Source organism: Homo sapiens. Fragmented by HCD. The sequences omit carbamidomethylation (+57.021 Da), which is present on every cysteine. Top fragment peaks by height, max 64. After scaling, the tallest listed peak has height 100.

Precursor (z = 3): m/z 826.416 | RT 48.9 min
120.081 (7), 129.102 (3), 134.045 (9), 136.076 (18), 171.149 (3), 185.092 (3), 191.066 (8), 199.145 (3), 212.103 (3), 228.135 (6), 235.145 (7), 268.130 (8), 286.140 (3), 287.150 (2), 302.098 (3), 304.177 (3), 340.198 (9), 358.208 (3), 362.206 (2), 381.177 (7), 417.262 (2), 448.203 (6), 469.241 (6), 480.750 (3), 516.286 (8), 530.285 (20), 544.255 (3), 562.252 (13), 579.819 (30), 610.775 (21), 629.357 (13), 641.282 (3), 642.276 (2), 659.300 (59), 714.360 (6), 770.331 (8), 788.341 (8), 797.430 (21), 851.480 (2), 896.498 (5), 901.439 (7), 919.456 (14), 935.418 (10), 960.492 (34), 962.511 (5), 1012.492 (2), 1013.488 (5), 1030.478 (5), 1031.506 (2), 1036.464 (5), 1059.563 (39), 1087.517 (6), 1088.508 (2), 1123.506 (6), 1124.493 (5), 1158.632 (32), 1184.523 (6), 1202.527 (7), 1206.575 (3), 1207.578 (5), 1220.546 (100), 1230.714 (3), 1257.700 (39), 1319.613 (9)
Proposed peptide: FRLPPGEYVVVPSTFEPNKEGD
Assignment confidence: firm, 99%
Source protein: Calpain-1 catalytic subunit (CAPN1, P07384); Position in protein: 487-508; Organism: Homo sapiens; Precursor neutral mass: 2476.226 Da
Peak assignments: imm. F (120.081); y(1) (134.045); imm. Y (136.076); internal VV-CO (171.149); internal PS (185.092); y(2) (191.066); internal VV (199.145); internal PN (212.103); internal PST-H2O (268.130); internal PST (286.140); b(2)-NH3 (287.150); y(3)-H2O (302.098); b(2) (304.177); internal PNK (340.198); internal YVV (362.206); internal PPGE (381.177); b(3) (417.262); y(4) (448.203); internal EPNK (469.241); b(8)++ (480.750); b(9)++ (530.285); y(5) (562.252); b(10)++ (579.819); y(11)++ (610.775); b(11)++ (629.357); y(6)-H2O (641.282); y(6)-NH3 (642.276); y(6) (659.300); y(7)-H2O (770.331); y(7) (788.341); b(7) (797.430); y(8) (935.418); b(8) (960.492); y(9) (1036.464); b(9) (1059.563); b(10) (1158.632); y(11)-H2O (1202.527); y(11) (1220.546); b(11) (1257.700); y(12) (1319.613)